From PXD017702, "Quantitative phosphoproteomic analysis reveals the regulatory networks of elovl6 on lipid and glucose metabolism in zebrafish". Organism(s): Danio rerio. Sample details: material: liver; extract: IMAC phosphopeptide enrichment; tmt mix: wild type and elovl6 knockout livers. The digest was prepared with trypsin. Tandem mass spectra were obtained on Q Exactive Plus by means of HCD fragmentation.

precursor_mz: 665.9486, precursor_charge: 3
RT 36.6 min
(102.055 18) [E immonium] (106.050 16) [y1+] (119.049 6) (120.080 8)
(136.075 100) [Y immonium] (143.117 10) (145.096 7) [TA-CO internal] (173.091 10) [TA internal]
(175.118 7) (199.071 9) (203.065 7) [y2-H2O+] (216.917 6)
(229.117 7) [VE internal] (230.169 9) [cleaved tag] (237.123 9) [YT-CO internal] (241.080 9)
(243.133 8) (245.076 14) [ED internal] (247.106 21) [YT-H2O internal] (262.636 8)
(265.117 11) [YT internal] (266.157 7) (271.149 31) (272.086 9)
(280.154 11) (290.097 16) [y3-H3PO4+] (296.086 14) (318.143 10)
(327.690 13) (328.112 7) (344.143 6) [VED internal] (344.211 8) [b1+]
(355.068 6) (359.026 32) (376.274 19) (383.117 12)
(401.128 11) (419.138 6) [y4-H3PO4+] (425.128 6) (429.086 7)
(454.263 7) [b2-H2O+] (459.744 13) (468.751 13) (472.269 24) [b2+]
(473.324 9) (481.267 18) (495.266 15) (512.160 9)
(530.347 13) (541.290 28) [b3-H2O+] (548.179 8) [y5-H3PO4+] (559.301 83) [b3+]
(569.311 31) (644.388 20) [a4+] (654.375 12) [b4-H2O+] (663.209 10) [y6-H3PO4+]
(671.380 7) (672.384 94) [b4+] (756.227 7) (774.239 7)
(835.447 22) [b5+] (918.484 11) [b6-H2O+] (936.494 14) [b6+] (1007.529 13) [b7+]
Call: [TMT6plex]-NQSIYTAVEDEES[Phospho]DS (tentative, 60%); else [TMT6plex]-NQSIYTAVEDEESDS[Phospho] (tentative, 40%)
The site of the modification is ambiguous.
Protein: Lariat debranching enzyme (dbr1, Q7T3E4) | Protein positions: 554-568 | Precursor neutral mass: 1994.824 Da